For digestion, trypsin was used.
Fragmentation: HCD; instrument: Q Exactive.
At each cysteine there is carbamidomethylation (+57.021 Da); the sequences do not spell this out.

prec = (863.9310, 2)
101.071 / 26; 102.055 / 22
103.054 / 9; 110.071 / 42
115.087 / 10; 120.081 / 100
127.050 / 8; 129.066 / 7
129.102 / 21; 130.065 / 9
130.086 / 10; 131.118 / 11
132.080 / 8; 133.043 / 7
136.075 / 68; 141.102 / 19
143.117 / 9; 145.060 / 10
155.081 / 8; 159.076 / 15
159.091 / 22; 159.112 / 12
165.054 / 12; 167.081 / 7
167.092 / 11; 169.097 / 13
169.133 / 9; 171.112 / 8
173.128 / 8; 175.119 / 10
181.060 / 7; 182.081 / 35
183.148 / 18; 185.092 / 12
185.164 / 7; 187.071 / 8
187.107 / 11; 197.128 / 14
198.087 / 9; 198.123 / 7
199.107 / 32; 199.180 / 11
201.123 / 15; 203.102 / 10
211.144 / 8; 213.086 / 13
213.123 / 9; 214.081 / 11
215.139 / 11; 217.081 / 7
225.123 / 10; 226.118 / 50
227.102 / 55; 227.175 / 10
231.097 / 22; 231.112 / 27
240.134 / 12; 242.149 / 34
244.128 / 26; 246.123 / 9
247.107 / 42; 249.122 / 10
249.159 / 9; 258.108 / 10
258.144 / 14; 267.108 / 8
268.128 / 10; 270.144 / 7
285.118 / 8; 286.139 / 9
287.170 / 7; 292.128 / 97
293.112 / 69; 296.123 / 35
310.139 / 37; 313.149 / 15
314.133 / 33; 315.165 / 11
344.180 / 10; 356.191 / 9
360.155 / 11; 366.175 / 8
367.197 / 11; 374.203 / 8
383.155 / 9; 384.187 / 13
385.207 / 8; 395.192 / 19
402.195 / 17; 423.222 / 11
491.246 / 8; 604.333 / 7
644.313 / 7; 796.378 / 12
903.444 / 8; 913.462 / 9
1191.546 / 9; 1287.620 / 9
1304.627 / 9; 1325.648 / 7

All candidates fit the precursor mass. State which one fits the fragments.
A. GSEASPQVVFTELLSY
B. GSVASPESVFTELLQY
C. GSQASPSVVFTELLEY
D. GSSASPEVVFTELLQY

B

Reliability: 99%
Peak assignments: 120.081 is F immonium; 292.128 is y2-18; 293.112 is y2-17; 136.075 is Y immonium; 226.118 is b3-18; 310.139 is y2; 182.081 is y1; 296.123 is SPE-18 internal; 314.133 is SPE internal; 101.071 is Q immonium; 244.128 is b3; 102.055 is E immonium; 402.195 is b5; 258.144 is SVA internal; 384.187 is b5-18; 240.134 is SVA-18 internal; 796.378 is b9-18; 315.165 is b4; 423.222 is y3; 344.180 is TEL internal; 145.060 is b2; 913.462 is y7; 1304.627 is b13; 1191.546 is b12; 374.203 is a5; 127.050 is b2-18; 491.246 is FTEL internal; 1325.648 is y11; 287.170 is a4